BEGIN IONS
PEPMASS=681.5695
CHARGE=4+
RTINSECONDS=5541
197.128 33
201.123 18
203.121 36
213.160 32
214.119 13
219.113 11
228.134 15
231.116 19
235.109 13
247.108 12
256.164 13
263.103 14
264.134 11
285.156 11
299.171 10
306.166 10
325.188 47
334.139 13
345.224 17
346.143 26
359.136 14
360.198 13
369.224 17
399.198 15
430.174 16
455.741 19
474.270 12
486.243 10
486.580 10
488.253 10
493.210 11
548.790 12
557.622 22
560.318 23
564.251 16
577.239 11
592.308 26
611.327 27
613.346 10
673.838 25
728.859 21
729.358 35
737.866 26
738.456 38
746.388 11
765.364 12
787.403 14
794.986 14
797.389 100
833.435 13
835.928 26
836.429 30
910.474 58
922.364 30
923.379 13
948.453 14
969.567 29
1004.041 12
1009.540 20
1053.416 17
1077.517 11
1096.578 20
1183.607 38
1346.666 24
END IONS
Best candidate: MVDFAGWDMPVQYSSVIGEHEAVR
Confidence in the match: confident
Calculated monoisotopic mass: 2722.2520 Da
Precursor error: -1.1 ppm
Matched intensity: 71%
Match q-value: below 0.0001
Protein match: Aminomethyltransferase (gcvT, Q1D7X4)
Matched peaks: 197.128 = PV internal | 203.121 = a2 | 213.160 = VI internal | 219.113 = FA internal | 228.134 = VQ internal | 231.116 = b2 | 235.109 = DF-CO internal | 263.103 = DF internal | 306.166 = y5++ | 325.188 = PVQ internal | 334.139 = DFA internal | 345.224 = y3 | 346.143 = b3 | 359.136 = GWD internal | 399.198 = y7++ | 430.174 = AGWD internal | 455.741 = y8++ | 474.270 = y4 | 488.253 = PVQY internal | 493.210 = b4 | 548.790 = y10++ | 557.622 = y15+++ | 564.251 = b5 | 592.308 = y11++ | 611.327 = y5 | 673.838 = y12++ | 728.859 = y13-H2O++ | 729.358 = y13-NH3++ | 737.866 = y13++ | 787.403 = y14++ | 797.389 = y7 | 835.928 = y15++ | 836.429 = y15++ iso1 | 910.474 = y8 | 1009.540 = y9 | 1053.416 = b9 | 1096.578 = y10 | 1183.607 = y11 | 1346.666 = y12

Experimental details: The sample was taken from Myxococcus xanthus DK 1622. Sample conditions: strain: DK1622 derivative. Digestion enzyme: trypsin. Spectra from Q Exactive.